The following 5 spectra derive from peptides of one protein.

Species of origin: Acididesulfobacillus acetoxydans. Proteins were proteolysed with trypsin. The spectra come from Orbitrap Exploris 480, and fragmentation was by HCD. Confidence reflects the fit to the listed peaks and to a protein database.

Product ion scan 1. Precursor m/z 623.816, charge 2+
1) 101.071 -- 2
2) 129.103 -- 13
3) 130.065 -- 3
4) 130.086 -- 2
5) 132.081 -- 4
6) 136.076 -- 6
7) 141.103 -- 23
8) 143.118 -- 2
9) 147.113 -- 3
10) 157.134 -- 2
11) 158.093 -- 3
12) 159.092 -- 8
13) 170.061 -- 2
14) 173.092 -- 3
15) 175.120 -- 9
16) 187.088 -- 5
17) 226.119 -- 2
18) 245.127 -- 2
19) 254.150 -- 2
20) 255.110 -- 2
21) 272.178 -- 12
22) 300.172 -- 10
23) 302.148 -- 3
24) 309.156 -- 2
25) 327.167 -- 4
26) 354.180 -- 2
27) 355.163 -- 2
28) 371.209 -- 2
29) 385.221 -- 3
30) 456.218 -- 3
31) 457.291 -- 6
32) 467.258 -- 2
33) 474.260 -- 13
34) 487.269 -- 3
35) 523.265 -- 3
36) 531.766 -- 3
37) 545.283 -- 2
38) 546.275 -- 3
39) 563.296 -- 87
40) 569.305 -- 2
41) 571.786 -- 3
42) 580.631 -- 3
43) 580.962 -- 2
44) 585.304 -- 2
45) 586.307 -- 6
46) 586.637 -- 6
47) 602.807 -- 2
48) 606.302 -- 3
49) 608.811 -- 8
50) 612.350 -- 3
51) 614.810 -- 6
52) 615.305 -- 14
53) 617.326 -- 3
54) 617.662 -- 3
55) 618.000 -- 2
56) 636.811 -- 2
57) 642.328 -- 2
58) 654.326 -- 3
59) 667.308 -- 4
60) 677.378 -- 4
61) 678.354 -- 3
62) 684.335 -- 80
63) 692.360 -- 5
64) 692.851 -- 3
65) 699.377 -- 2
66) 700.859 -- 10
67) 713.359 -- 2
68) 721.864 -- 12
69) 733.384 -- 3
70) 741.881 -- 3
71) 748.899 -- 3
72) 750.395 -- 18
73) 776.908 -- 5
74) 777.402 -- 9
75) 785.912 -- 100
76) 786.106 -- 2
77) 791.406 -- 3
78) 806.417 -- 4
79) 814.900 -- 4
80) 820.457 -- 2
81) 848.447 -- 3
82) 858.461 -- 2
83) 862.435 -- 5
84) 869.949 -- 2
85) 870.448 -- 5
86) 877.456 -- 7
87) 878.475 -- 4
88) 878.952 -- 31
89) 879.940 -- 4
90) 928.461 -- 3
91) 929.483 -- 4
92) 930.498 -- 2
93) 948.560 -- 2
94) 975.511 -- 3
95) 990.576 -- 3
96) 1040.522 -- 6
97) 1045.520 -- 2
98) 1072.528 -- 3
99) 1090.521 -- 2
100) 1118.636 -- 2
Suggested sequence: SPDRLDPFGSR - 0.99
Ion assignments: 158.093 [y_1-NH3], 175.120 [y_1], 245.127 [y_2-NH3], 302.148 [y_3-NH3], 385.221 [int(DRL)], 456.218 [b_4], 474.260 [y_8^2], 523.265 [y_9-NH3^2], 531.766 [y_9^2], 545.283 [y_5-H2O], 546.275 [y_5-NH3], 563.296 [y_5], 569.305 [b_5], 571.786 [y_10-NH3^2], 614.810 [precursor-H2O^2], 615.305 [precursor-NH3^2], 667.308 [b_6-NH3], 684.335 [b_6], 791.406 [y_7], 928.461 [b_8], 929.483 [y_8-H2O], 930.498 [y_8-NH3], 1045.520 [y_9-NH3], 1072.528 [b_10]

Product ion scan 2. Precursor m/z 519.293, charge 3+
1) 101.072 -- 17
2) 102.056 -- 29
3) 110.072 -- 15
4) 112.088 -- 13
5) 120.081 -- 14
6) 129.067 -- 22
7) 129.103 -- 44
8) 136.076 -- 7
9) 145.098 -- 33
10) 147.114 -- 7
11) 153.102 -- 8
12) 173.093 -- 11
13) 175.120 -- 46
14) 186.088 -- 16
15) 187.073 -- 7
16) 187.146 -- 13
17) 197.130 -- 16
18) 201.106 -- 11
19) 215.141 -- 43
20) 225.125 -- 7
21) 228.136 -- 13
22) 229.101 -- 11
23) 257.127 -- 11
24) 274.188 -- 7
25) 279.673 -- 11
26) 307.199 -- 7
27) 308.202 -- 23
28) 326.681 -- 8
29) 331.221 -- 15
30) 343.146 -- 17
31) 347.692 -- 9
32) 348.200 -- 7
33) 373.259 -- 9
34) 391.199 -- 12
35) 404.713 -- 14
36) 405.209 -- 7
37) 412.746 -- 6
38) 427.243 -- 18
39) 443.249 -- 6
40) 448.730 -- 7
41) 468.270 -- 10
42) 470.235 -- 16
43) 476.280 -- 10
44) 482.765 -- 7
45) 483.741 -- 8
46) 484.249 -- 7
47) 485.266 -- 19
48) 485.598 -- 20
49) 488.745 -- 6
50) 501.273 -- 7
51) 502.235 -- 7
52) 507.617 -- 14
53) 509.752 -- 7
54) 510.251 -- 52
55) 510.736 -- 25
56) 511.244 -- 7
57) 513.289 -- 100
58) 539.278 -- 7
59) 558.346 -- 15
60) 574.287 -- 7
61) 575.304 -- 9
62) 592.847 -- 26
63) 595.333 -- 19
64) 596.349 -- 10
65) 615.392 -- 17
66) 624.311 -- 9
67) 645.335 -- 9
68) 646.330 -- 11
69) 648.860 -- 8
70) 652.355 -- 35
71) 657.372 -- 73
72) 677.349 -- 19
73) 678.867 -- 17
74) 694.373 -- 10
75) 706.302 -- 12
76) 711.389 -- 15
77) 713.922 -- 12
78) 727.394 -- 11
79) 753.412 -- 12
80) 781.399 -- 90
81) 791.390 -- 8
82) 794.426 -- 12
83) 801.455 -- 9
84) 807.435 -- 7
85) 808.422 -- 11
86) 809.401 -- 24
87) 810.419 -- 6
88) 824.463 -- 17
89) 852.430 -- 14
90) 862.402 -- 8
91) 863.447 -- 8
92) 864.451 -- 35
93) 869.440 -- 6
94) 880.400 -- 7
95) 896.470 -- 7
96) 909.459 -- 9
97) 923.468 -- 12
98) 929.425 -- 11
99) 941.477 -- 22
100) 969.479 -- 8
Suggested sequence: ELENRLGEGGKVVR - 0.99
Ion assignments: 102.056 [a_1], 112.088 [imm R-NH3], 175.120 [y_1], 215.141 [a_2], 225.125 [b_2-H2O], 274.188 [y_2], 308.202 [y_6^2], 373.259 [y_3], 476.280 [y_13^3], 513.289 [precursor-H2O^3], 592.847 [y_11^2], 615.392 [y_6], 624.311 [b_5-H2O], 648.860 [y_12-NH3^2], 657.372 [y_12^2], 713.922 [y_13^2], 794.426 [b_7-H2O], 801.455 [y_8], 923.468 [b_8-H2O], 941.477 [b_8]

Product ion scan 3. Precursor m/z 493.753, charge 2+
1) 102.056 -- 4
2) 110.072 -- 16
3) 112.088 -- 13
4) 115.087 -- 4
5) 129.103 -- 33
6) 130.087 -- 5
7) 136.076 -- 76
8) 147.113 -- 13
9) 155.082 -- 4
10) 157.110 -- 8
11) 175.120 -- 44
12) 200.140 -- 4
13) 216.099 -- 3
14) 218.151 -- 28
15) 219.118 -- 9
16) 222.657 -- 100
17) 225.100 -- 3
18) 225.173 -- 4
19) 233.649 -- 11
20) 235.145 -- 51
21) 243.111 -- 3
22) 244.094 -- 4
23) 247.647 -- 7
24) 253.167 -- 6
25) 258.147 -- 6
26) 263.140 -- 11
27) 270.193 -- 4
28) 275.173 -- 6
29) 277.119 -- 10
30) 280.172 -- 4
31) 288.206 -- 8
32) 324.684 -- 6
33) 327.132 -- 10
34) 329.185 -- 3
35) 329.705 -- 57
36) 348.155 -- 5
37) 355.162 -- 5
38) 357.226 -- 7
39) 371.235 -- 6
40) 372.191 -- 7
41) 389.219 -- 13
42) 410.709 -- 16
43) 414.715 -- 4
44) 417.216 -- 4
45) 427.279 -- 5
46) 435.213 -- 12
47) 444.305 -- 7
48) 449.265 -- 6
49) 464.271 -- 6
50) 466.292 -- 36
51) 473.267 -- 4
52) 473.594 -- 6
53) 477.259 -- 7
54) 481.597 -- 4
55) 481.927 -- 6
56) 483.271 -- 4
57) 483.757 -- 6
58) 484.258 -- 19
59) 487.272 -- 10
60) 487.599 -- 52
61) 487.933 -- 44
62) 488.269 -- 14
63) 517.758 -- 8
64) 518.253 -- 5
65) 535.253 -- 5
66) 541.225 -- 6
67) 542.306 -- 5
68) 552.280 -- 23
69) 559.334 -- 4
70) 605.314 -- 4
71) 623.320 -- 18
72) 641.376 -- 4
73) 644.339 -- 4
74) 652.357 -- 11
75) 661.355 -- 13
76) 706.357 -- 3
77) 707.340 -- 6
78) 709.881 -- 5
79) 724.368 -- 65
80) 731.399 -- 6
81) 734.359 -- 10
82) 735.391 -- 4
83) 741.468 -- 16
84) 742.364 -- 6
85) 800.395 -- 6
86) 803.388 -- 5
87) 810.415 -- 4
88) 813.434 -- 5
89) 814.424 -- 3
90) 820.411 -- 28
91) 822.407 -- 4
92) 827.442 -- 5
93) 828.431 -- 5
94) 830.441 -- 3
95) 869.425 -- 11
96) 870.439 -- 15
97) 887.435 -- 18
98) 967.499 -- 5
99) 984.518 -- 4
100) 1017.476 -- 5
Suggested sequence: VYTAYNQK - 0.99
Ion assignments: 129.103 [y_1-H2O], 130.087 [y_1-NH3], 136.076 [imm Y], 147.113 [y_1], 235.145 [a_2], 258.147 [y_2-NH3], 263.140 [b_2], 275.173 [y_2], 372.191 [y_3-NH3], 389.219 [y_3], 417.216 [b_4-H2O], 435.213 [y_7-H2O^2], 535.253 [y_4-NH3], 552.280 [y_4], 623.320 [y_5], 706.357 [y_6-H2O], 707.340 [y_6-NH3], 724.368 [y_6], 869.425 [y_7-H2O], 887.435 [y_7]

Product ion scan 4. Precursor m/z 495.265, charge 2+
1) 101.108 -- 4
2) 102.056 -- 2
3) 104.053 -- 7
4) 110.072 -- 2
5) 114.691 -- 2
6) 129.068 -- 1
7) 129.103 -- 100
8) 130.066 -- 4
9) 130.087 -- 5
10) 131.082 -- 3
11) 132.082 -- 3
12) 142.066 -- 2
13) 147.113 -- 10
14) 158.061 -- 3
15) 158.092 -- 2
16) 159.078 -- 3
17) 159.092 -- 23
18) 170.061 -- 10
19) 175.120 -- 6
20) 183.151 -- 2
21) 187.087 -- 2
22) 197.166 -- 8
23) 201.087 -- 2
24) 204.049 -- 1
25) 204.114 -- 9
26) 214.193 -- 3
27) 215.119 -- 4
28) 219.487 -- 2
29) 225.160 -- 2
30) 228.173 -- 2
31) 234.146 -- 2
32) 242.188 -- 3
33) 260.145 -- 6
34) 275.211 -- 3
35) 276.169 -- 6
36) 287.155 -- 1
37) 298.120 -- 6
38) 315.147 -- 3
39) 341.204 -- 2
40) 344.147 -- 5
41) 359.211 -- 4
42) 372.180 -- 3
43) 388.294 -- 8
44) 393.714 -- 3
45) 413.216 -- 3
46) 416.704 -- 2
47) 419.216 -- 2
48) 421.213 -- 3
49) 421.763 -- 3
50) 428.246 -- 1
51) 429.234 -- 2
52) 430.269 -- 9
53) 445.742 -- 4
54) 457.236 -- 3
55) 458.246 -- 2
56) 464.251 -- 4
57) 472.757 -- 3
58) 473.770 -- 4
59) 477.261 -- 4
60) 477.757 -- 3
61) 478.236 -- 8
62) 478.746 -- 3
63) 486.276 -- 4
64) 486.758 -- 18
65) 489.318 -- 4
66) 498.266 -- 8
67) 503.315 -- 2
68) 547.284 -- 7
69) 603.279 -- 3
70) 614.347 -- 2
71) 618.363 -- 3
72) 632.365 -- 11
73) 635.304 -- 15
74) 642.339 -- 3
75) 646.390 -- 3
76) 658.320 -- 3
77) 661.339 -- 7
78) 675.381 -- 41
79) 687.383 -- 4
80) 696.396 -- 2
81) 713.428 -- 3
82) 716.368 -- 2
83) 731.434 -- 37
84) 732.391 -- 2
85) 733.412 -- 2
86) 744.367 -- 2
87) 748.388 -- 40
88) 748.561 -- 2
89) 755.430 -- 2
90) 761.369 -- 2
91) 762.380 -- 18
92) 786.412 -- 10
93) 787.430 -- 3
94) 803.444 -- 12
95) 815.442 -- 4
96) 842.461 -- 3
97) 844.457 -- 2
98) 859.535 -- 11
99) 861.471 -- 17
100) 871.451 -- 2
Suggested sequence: WQGESVRK - 0.99
Ion assignments: 101.108 [imm K], 102.056 [imm E], 129.103 [y_1-H2O], 130.087 [y_1-NH3], 147.113 [y_1], 159.092 [imm W], 287.155 [a_2], 298.120 [b_2-NH3], 315.147 [b_2], 393.714 [y_7-NH3^2], 486.758 [precursor-NH3^2], 489.318 [y_4], 618.363 [y_5], 675.381 [y_6], 786.412 [y_7-NH3], 803.444 [y_7]

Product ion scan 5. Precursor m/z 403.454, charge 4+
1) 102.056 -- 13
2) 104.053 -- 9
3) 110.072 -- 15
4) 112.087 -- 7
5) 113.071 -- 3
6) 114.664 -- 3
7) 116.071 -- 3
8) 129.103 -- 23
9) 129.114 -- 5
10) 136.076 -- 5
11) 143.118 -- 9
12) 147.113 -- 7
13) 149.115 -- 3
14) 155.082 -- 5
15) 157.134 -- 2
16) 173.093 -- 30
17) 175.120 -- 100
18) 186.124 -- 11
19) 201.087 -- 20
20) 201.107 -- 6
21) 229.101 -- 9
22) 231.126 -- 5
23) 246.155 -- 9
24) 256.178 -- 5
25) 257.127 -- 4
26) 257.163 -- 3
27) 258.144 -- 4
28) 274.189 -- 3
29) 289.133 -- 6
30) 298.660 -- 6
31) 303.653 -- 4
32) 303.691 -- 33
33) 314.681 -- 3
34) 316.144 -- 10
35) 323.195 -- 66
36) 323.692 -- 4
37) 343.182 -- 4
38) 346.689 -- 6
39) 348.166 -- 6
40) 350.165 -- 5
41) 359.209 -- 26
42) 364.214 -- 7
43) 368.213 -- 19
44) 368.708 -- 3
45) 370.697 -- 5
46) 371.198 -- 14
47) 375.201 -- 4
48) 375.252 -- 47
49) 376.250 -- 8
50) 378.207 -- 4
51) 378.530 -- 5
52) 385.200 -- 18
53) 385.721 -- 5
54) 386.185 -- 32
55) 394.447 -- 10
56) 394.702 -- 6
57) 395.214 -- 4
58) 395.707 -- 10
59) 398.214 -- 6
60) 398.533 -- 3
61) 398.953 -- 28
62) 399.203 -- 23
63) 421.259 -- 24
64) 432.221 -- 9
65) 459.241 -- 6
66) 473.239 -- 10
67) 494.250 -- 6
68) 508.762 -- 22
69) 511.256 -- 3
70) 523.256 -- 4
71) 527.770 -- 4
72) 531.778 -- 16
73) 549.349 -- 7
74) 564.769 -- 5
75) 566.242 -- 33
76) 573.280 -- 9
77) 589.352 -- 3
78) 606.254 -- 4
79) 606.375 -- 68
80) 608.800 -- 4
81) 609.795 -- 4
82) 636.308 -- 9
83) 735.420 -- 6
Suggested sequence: EKHAEADRELGEAR - 0.99
Ion assignments: 102.056 [a_1], 110.072 [imm H], 112.087 [imm R-NH3], 129.114 [imm R], 175.120 [y_1], 246.155 [y_2], 258.144 [b_2], 375.201 [y_3], 398.953 [precursor-H2O^4], 399.203 [precursor-NH3^4], 432.221 [y_4], 473.239 [y_8^2], 508.762 [y_9^2], 564.769 [y_10-NH3^2], 573.280 [y_10^2], 608.800 [y_11^2], 609.795 [b_11-H2O^2]
Another precursor seems to contribute: AEGKFVR, 2+, precursor 403.73. Ions: 201.087 [b_2], 274.189 [y_2], 421.259 [y_3], 549.349 [y_4], 606.375 [y_5], 735.420 [y_6]

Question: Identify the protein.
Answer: Exonuclease SbcCD, C subunit (DEACI_0471, A0A8S0X548).

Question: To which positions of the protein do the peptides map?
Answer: SPDRLDPFGSR (57-67), ELENRLGEGGKVVR (156-169), VYTAYNQK (264-271), WQGESVRK (286-293), EKHAEADRELGEAR (457-470).

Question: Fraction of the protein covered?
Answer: Covered residues: 55/1453 (4%).